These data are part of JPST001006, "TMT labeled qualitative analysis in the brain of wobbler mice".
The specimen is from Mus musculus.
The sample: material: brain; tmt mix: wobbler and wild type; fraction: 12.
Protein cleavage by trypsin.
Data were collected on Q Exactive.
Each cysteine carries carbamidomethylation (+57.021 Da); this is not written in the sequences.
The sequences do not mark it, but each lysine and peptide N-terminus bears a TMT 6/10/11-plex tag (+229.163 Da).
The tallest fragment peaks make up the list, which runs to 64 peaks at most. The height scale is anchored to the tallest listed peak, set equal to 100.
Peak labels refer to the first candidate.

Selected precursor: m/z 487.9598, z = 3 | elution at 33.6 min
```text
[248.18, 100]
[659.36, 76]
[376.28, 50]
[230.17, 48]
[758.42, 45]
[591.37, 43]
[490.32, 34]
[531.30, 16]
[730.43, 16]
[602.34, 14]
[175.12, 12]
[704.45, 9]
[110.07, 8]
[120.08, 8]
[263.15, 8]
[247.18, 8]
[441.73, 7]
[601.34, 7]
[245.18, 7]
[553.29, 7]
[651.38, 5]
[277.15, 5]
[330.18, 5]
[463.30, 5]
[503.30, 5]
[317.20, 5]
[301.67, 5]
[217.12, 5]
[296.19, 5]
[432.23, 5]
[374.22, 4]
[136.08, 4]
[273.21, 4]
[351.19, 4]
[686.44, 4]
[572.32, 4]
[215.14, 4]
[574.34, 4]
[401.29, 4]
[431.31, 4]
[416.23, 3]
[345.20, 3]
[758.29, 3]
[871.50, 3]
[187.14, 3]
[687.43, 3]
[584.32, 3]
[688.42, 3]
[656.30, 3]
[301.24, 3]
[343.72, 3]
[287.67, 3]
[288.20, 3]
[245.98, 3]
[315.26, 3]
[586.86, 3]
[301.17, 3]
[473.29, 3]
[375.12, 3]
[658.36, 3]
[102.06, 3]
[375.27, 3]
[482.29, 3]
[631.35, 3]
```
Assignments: 187.14 int(LT-CO), 215.14 int(LT), 230.17 intact tag, 287.67 y3-NH3²⁺, 296.19 y3²⁺, 317.20 a1, 343.72 y4-H2O²⁺, 345.20 b1, 376.28 y1, 432.23 b2, 482.29 parent-NH3³⁺, 490.32 y2, 531.30 b3, 574.34 y3-NH3, 584.32 b4-H2O, 591.37 y3, 602.34 b4, 659.36 b5, 686.44 y4-H2O, 687.43 y4-NH3, 704.45 y4, 730.43 a6, 758.42 b6, 871.50 b7
Call: N(deam)SVAGVLTNK (confidence 99%)
Mods: deamidation on N1; Chemical formula: C58[13C]8H114N14[15N]2O20; Calculated mass: 1460.8604 Da; Precursor mass error: -2.0 ppm; Bonds covered: 9 of 9; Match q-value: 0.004; From protein: Zinc finger C2HC domain-containing protein 1A (Zc2hc1a, Q8BJH1); Observed mass: 1460.858 Da; Order not shown by the fragments: none